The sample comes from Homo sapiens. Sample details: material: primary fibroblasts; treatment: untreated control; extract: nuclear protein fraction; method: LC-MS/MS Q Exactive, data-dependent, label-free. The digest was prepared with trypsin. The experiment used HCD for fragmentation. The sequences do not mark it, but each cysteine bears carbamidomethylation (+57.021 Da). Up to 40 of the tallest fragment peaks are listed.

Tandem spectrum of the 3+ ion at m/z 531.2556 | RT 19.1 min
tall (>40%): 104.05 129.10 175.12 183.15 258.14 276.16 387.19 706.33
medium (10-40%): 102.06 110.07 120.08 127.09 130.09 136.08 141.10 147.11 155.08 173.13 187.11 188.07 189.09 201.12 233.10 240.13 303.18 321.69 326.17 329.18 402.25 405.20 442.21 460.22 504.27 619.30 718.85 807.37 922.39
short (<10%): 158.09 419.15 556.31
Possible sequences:
1) MEKAPIDTSDVEEK | high
Modifications: none
Molecular formula: C66H110N16O27S
Calculated monoisotopic mass: 1590.7447 Da
Precursor mass error: +0.2 ppm
Matched intensity: 61%
Cleavages seen: 9 of 13
Protein match: Exosome complex component RRP45 (EXOSC9, Q06265)
Protein positions: 298-311
Observed mass: 1590.745 Da
Order not fixed by the main ion series: M1-A4, P5-I6
Assignments: 147.11 y1 | 276.16 y2 | 405.20 y3 | 504.27 y4 | 619.30 y5 | 706.33 y6 | 807.37 y7 | 922.39 y8 | 460.22 b4 | 129.10 y1-H2O | 130.09 y1-NH3 | 258.14 y2-H2O | 387.19 y3-H2O | 442.21 b4-H2O | 233.10 a2 | 189.09 TS internal | 326.17 PID internal | 329.18 EKA internal | 102.06 Imm-E | 104.05 Imm-M